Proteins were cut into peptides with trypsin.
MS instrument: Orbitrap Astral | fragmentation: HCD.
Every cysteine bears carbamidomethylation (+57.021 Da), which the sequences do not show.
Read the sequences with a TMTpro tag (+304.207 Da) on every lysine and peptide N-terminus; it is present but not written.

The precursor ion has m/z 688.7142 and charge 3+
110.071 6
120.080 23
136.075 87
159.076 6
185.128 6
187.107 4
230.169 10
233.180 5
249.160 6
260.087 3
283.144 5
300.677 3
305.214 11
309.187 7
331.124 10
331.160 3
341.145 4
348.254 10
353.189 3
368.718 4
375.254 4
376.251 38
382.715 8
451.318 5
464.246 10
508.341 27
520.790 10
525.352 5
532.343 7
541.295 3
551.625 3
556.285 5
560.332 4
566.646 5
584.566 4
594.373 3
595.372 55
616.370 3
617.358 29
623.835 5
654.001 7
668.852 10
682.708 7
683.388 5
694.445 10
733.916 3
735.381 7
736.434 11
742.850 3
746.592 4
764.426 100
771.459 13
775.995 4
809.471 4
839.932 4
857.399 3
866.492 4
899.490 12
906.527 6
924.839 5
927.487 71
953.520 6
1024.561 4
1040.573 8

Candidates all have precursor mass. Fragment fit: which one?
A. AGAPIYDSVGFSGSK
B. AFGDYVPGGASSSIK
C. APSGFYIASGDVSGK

(C)
Matches among the b and y ions: 3 for A, 2 for B and 14 for C.

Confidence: 99%
Assignments:
y1: 451.32
y2: 508.34
y3: 595.37
y4: 694.45
y5: 809.47
y6: 866.49
y7: 953.52
y8: 1024.56
b1: 376.25
b3: 560.33
b4: 617.36
b5: 764.43
b6: 927.49
b7: 1040.57
a1: 348.25
a3: 532.34
a5: 736.43
a6: 899.49
precursor-H2O+++: 682.71
int AS: 159.08
int IA: 185.13
int VS: 187.11
int SGD: 260.09
int ASGD: 331.12
Imm-F: 120.08
Imm-Y: 136.08
whole tag: 305.21